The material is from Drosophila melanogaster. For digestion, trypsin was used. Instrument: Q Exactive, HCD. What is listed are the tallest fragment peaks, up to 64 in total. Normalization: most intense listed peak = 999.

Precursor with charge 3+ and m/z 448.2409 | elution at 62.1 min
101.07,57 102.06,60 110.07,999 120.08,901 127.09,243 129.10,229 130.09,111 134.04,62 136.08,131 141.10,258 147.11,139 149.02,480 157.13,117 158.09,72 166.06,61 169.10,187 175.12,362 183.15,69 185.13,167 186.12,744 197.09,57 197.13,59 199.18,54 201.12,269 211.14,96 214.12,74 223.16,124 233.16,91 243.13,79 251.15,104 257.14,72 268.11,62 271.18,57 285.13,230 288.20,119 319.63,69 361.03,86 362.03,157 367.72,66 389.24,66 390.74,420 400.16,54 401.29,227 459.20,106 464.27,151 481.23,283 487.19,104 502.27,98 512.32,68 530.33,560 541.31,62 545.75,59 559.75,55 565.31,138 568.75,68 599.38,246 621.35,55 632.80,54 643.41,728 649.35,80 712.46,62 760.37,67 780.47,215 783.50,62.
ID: NVSDFHIELLR
Reliability: 99%
Molecular formula: C60H95N17O18 | Monoisotopic mass: 1341.7041 Da | Error: -2.4 ppm | Intensity explained: 59% | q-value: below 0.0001 | Source protein: Mediator of RNA polymerase II transcription subunit 17 (MED17, Q9VEC1) | Location: 162-172 | Taxon: Drosophila melanogaster | Observed mass: 1341.701 Da | Stretches of unproven order: N1-V2, S3-D4
Matched peaks: 102.06 (imm. E) | 110.07 (imm. H) | 120.08 (imm. F) | 158.09 (y(1)-17) | 175.12 (y(1)) | 186.12 (a(2)) | 197.09 (b(2)-17) | 214.12 (b(2)) | 223.16 (int HI-28) | 243.13 (int IE) | 251.15 (int HI) | 257.14 (int FH-28) | 271.18 (y(2)-17) | 285.13 (int FH) | 288.20 (y(2)) | 390.74 (y(6)(2+)) | 400.16 (int DFH) | 401.29 (y(3)) | 464.27 (y(7)(2+)) | 487.19 (int SDFH) | 512.32 (y(4)-18) | 530.33 (y(4)) | 565.31 (y(9)(2+)) | 643.41 (y(5)) | 780.47 (y(6))